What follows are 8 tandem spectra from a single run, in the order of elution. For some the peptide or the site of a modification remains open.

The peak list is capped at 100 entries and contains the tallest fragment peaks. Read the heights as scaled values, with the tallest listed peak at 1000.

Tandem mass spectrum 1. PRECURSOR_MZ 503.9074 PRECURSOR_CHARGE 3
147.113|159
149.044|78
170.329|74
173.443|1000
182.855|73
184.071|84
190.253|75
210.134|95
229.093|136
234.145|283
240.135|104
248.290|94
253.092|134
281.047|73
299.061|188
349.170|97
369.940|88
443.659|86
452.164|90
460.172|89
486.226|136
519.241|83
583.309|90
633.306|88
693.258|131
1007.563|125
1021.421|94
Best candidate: NNNIKYNYHDSK
ID confidence: highly likely
Fragment assignments: 147.11 (y1); 229.09 (b2); 234.15 (y2); 349.17 (y3); 486.23 (y4); 519.24 (y8-17^2+)

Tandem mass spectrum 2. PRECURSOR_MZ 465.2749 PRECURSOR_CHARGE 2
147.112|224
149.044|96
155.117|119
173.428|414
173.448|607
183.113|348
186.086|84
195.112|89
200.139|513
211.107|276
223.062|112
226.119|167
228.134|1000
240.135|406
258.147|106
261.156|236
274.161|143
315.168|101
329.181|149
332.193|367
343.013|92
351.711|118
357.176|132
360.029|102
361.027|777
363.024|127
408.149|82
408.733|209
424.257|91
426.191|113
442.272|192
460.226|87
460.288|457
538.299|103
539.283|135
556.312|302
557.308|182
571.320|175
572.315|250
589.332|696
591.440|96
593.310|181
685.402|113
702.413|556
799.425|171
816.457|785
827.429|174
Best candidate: INIEKANK
ID confidence: almost certain
Fragment assignments: 147.11 (y1); 186.09 (internal AN); 200.14 (a2); 211.11 (b2-17); 228.13 (b2); 240.14 (internal EK-18); 258.15 (internal EK); 261.16 (y2); 315.17 (y3-17); 329.18 (internal EKA); 332.19 (y3); 351.71 (y6^2+); 357.18 (internal NIE); 408.73 (y7^2+); 460.29 (y4); 571.32 (y5-18); 589.33 (y5); 702.41 (y6); 799.43 (y7-17); 816.46 (y7)

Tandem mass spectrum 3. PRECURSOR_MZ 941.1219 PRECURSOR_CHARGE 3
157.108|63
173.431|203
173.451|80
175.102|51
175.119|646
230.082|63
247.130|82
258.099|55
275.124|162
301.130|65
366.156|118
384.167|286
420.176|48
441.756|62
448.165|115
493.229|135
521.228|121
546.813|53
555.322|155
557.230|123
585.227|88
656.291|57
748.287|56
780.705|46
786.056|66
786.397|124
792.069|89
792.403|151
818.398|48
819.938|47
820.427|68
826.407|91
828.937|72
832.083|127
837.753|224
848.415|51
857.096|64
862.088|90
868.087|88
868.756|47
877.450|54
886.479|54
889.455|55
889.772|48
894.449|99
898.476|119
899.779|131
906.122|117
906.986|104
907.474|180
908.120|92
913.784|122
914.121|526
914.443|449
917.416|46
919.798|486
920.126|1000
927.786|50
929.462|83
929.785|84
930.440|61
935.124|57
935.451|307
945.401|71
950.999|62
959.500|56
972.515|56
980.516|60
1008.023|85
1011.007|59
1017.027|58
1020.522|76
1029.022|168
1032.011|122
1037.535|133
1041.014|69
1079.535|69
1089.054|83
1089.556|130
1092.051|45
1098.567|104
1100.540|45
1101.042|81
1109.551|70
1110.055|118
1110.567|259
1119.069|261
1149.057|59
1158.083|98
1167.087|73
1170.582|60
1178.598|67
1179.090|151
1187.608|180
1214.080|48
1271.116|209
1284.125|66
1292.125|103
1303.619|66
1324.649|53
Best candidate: YM[+15.9949]HHYNFPAYSVGEARPSRGPGRR
ID confidence: highly likely
Fragment assignments: 157.11 (y1-18); 175.12 (y1); 384.17 (b3-64); 420.18 (a3); 441.76 (y8^2+); 448.17 (b3); 521.23 (b4-64); 546.81 (y10-17^2+); 555.32 (y10^2+); 557.23 (a4); 585.23 (b4); 748.29 (b5); 792.07 (y21^3+); 792.40 (y21^3+ 13C); 837.75 (y22^3+); 898.48 (y17-17^2+); 906.99 (y17^2+); 935.12 (prec-18^3+); 935.45 (prec-17^3+); 945.40 (b7-64); 980.52 (y18^2+); 1029.02 (y19-17^2+); 1037.54 (y19^2+); 1110.06 (y20-18^2+); 1110.57 (y20-17^2+); 1119.07 (y20^2+); 1178.60 (y21-18^2+); 1179.09 (y21-17^2+); 1187.61 (y21^2+)

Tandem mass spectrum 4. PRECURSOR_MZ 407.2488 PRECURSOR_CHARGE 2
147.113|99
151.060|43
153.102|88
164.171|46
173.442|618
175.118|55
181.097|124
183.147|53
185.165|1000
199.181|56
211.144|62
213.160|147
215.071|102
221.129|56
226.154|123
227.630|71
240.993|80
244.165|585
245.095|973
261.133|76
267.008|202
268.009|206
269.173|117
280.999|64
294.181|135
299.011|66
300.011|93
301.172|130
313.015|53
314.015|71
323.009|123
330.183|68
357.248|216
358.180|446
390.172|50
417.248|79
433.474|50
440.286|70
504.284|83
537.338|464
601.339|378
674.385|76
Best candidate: VIPM[+15.9949]LPK
ID confidence: highly likely
Fragment assignments: 147.11 (y1); 185.17 (a2); 213.16 (b2); 226.15 (y2-18); 244.17 (y2); 269.17 (y5-64^2+); 301.17 (y5^2+); 357.25 (y3); 358.18 (internal IPM[+15.9949]); 440.29 (y4-64); 504.28 (y4); 537.34 (y5-64); 601.34 (y5)

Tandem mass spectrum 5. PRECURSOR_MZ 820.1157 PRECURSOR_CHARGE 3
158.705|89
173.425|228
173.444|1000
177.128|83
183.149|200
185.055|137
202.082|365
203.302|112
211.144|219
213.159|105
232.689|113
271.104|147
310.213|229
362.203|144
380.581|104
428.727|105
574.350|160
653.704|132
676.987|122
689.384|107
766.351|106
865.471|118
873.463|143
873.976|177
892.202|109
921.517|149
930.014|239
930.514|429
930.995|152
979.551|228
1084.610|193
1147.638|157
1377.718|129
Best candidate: not identified

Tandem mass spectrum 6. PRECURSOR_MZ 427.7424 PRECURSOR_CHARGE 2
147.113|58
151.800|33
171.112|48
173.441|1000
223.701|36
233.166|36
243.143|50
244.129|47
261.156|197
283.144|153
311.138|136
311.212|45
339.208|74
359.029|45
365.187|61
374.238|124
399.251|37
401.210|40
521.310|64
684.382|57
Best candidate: GIYFLNK
ID confidence: highly likely
Fragment assignments: 147.11 (y1); 171.11 (b2); 244.13 (y2-17); 261.16 (y2); 374.24 (y3); 521.31 (y4); 684.38 (y5)

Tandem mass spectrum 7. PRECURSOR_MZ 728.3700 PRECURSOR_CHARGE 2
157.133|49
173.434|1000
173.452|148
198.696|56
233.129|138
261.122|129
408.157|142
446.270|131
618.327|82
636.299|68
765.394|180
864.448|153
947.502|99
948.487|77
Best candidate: IAPYM[+15.9949]VFGDGTLR
ID confidence: highly likely
Fragment assignments: 157.13 (a2); 408.16 (internal PYM[+15.9949]); 446.27 (y4); 618.33 (y6); 636.30 (y11^2+); 765.39 (y7); 864.45 (y8)

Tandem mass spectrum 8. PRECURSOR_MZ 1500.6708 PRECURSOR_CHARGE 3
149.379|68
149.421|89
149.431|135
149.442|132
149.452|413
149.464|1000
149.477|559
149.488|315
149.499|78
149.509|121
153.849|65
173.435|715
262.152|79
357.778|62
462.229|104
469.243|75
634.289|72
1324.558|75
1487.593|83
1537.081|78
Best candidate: no peptide assigned

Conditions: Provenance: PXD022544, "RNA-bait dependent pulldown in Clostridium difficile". Sample organism: Clostridioides difficile 630. The sample: strain: 630; material: cell lysate; extract: RNA-bait pull-down eluate (streptavidin beads). Proteins were subjected to digestion with trypsin. Fragmentation by HCD; spectra measured on Orbitrap Fusion.